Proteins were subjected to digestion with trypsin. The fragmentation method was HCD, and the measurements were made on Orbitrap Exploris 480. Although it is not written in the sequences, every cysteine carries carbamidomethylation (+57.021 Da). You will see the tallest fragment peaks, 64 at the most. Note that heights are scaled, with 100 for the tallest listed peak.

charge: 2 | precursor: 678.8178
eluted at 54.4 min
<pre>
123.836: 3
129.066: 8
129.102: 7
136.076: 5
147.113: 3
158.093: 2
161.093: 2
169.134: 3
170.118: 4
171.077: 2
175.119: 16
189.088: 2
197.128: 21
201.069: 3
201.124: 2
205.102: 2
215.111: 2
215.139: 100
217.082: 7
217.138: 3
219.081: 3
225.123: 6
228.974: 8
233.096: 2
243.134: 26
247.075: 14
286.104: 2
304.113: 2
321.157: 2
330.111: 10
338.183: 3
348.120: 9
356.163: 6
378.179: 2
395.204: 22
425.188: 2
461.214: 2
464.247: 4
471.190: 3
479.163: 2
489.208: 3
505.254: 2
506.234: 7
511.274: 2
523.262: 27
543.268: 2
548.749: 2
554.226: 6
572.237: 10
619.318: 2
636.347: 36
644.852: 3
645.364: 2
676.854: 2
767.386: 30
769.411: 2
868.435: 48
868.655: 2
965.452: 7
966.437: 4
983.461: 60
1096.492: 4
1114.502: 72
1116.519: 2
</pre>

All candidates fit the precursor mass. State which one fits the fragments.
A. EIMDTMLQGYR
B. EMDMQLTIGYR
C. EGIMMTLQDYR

It is A, EIMDTMLQGYR. Compare the matched b and y ions: 10 for A, 3 for B and 2 for C.

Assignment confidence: very strong, 99%
Identified fragments: {"imm Y": 136.08, "y1-NH3+": 158.09, "y1+": 175.12, "int. DT-CO": 189.09, "int. TM-CO": 205.10, "a2+": 215.14, "int. DT": 217.08, "int. MD-CO": 219.08, "b2-H2O+": 225.12, "int. TM": 233.10, "b2+": 243.13, "int. MD": 247.08, "y2-NH3+": 321.16, "int. MDT-H2O": 330.11, "y2+": 338.18, "int. MDT": 348.12, "b3-H2O+": 356.16, "y3-NH3+": 378.18, "y3+": 395.20, "b4-H2O+": 471.19, "int. MDTM": 479.16, "y4-H2O+": 505.25, "y4-NH3+": 506.23, "y4+": 523.26, "y9-H2O++": 548.75, "b5-H2O+": 572.24, "y5-NH3+": 619.32, "y5+": 636.35, "y6+": 767.39, "y7+": 868.44, "y8-H2O+": 965.45, "y8-NH3+": 966.44, "y8+": 983.46, "y9-H2O+": 1096.49, "y9+": 1114.50}